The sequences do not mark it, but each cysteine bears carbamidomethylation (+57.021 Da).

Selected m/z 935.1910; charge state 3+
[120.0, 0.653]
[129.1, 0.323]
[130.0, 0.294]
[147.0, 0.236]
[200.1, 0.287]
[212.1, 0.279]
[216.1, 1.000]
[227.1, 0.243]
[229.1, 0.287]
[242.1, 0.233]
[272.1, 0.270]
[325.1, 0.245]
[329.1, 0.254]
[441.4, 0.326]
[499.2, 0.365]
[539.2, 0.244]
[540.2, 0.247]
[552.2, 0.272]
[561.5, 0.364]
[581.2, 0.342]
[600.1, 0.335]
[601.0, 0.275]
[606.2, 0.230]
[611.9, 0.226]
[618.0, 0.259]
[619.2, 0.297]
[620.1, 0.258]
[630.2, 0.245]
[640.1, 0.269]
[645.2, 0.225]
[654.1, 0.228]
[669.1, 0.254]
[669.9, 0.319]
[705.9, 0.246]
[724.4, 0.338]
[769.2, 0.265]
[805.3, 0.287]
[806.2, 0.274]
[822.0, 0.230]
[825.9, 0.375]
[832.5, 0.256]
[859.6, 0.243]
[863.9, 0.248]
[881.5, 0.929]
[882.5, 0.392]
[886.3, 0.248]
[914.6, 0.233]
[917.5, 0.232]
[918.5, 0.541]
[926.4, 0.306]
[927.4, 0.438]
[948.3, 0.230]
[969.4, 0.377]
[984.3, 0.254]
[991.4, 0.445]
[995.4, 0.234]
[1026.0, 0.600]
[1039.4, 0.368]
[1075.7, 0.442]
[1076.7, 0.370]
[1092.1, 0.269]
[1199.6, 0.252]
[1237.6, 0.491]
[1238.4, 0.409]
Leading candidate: TNLPNLTITPSVTITPTSAPPSSLKPR, secure
PTMs: none; Formula: C124H211N33O40; Calculated mass: 2802.5491 Da; Intensity explained: 40%; Cleavages seen: 14 of 26; From protein: Simjang, isoform E (simj, M9PF79); Residues: 354-380; Neutral mass: 2802.551 Da
Peak annotations: 216.1 = b2; 881.5 = y8; 1026.0 = y20(2+); 918.5 = y18(2+); 1237.6 = y12; 1238.4 = y12 isotope; 882.5 = y8 isotope; 969.4 = y19(2+); 825.9 = y24(3+); 1039.4 = y10; 724.4 = b14-H2O(2+); 600.1 = y5; 669.9 = y13(2+); 926.4 = b18(2+); 619.2 = y12(2+); 272.1 = y2; 832.5 = b16(2+); 329.1 = b3; 540.2 = b5; 917.5 = b18-H2O(2+)

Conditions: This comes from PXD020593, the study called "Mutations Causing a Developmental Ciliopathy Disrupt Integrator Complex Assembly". Species listed for the study: Drosophila melanogaster and Homo sapiens. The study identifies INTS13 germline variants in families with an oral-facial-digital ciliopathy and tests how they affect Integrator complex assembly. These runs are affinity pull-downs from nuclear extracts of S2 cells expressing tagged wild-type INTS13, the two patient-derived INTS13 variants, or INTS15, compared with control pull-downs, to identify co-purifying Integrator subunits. The sample: strain: S2. Digestion was done with trypsin. The spectra were recorded on Orbitrap Fusion. Fragment masses are of low resolution, good to about 0.5 m/z.